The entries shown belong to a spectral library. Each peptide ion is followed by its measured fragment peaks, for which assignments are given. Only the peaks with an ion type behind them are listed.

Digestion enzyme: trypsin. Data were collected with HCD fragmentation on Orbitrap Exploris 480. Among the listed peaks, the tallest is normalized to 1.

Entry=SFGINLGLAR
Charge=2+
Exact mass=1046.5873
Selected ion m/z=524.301
120.0807 [0.45][immonium F]  143.1179 [0.30][internal GI-CO]  171.1129 [0.08][internal GI]
175.1189 [0.43][y1]  207.1126 [1.00][a2]  228.1343 [0.13][internal IN]
235.1067 [0.24][b2]  246.1555 [0.05][y2]  285.1566 [0.09][internal GIN]
292.1290 [0.26][b3]  416.2618 [0.26][y4]  529.3451 [0.11][y5]
626.3668 [0.08][y6-NH3]  643.3870 [0.49][y6]  756.4792 [0.10][y7]
813.4932 [0.69][y8]
END
ID confidence: very strong, 99%

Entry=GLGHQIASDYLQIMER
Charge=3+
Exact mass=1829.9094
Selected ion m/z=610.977
136.0758 [1.00][immonium Y]  143.1181 [0.09][a2]  158.0931 [0.05][y1-NH3]
175.1190 [0.32][y1]  195.0872 [0.04][internal GH]  203.0669 [0.05][internal SD]
214.1547 [0.07][internal QI-CO]  242.1495 [0.09][internal QI]  251.1038 [0.08][internal DY-CO]
261.0908 [0.04][internal ME]  279.0973 [0.03][internal DY]  287.1353 [0.07][y2-NH3]
304.1615 [0.14][y2]  323.1453 [0.06][internal GHQ]  329.6711 [0.13][y5-H2O^2]
337.1996 [0.04][a4]  365.1926 [0.07][b4]  418.1734 [0.07][y3-NH3]
435.2016 [0.45][y3]  440.2202 [0.07][b9^2]  493.2516 [0.20][b5]
548.2864 [0.62][y4]  606.3375 [0.18][b6]  658.3384 [0.08][y5-H2O]
659.3196 [0.27][y5-NH3]  676.3444 [0.91][y5]  764.4044 [0.07][b8]
789.4286 [0.31][y6]  861.4190 [0.06][b9-H2O]  879.4318 [0.40][b9]
952.4977 [0.06][y7]  1014.5037 [0.08][a10]  1024.4885 [0.05][b10-H2O]
1042.5002 [0.36][b10]  1067.5161 [0.06][y8]  1154.5511 [0.05][y9]
END
ID confidence: very strong, 99%

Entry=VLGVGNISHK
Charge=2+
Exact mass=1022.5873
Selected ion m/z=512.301
129.1021 [0.52][y1-H2O]  130.0862 [0.19][y1-NH3]  147.1128 [0.37][y1]
185.1649 [0.96][a2]  213.1595 [0.28][b2]  270.1813 [0.19][b3]
284.1718 [0.13][y2]  371.2040 [0.17][y3]  406.2248 [0.09][y8^2]
462.7633 [0.09][y9^2]  655.3524 [0.41][y6]  754.4225 [0.09][y7]
811.4412 [1.00][y8]  924.5284 [0.13][y9]
END
ID confidence: very strong, 99%

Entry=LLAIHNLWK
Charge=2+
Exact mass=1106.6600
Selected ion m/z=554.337
129.1022 [1.00][y1-H2O]  130.0862 [0.28][y1-NH3]  147.1128 [0.46][y1]
159.0921 [0.34][immonium W]  199.1804 [1.00][a2]  227.1759 [0.59][b2]
298.2125 [0.24][b3]  322.1887 [0.13][internal AIH]  349.1942 [0.21][y5^2]
365.1934 [0.15][internal IHN]  405.7365 [0.14][y6^2]  436.2322 [0.23][internal AIHN]
441.2533 [0.21][y7^2]  560.3228 [0.15][y4]  662.4001 [0.16][b6]
697.3808 [0.50][y5]  810.4581 [0.19][y6]  881.5008 [0.77][y7]
END
ID confidence: very strong, 99%

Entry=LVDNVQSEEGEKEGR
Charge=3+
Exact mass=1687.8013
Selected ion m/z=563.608
175.1189 [0.05][y1]  185.1649 [1.00][a2]  202.0828 [0.03][internal DN-CO]
213.1598 [0.24][b2]  228.1353 [0.05][internal VQ]  230.0769 [0.40][internal DN]
232.1404 [0.60][y2]  328.1870 [0.05][b3]  329.1468 [0.21][internal VDN]
338.1758 [0.05][y6^2]  402.6992 [0.05][y7^2]  425.2036 [0.03][b4-NH3]
428.2175 [0.02][internal VDNV]  442.2309 [0.04][b4]  489.2761 [0.08][y4]
510.7338 [0.24][y9^2]  565.7565 [0.12][y10-H2O^2]  566.2502 [0.34][y10-NH3^2]
574.7625 [0.31][y10^2]  615.2947 [0.02][y11-H2O^2]  624.2966 [0.18][y11^2]
672.8055 [0.06][y12-NH3^2]  675.3435 [0.11][y6]  681.3174 [0.27][y12^2]
729.8265 [0.07][y13-H2O^2]  730.3193 [0.24][y13-NH3^2]  738.8315 [0.95][y13^2]
779.8516 [0.03][y14-NH3^2]  788.3663 [0.22][y14^2]  804.3835 [0.11][y7]
1020.4571 [0.27][y9]  1130.5103 [0.05][y10-H2O]  1131.4969 [0.10][y10-NH3]
1148.5195 [0.19][y10]  1344.6077 [0.02][y12-NH3]
END
ID confidence: very strong, 99%

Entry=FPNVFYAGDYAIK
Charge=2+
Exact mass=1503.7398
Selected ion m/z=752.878
120.0807 [0.80][immonium F]  129.1018 [0.30][y1-H2O]  130.0859 [0.26][y1-NH3]
136.0758 [0.36][immonium Y]  147.1128 [0.40][y1]  184.1086 [0.14][internal PN-CO]
186.1239 [0.27][internal NV-CO]  212.1029 [1.00][internal PN]  214.1185 [0.11][internal NV]
217.1328 [0.35][a2]  235.1084 [0.09][internal YA]  244.0939 [0.06][internal AGD]
245.1286 [0.42][b2]  260.1975 [0.17][y2]  283.1429 [0.05][internal FY-CO]
311.1376 [0.05][internal FY]  311.1729 [0.54][internal PNV]  331.2354 [0.17][y3]
336.1181 [0.05][internal GDY]  341.1632 [0.06][b3-H2O]  359.1709 [0.47][b3]
361.1883 [0.05][internal NVF]  407.1550 [0.20][internal YAGD]  430.2446 [0.42][a4]
441.2201 [0.07][b4-NH3]  458.2397 [0.30][b4]  494.2983 [0.30][y4]
666.3481 [0.26][y6]  679.3371 [0.09][y12^2]  737.3804 [0.46][y7]
744.3749 [0.05][parent-NH3^2]  768.3606 [0.07][b6]  900.4476 [0.59][y8]
994.4169 [0.05][b9-NH3]  1011.4629 [0.18][b9]  1047.5140 [0.74][y9]
1146.5870 [0.28][y10]  1260.6194 [0.23][y11]
END
ID confidence: very strong, 99%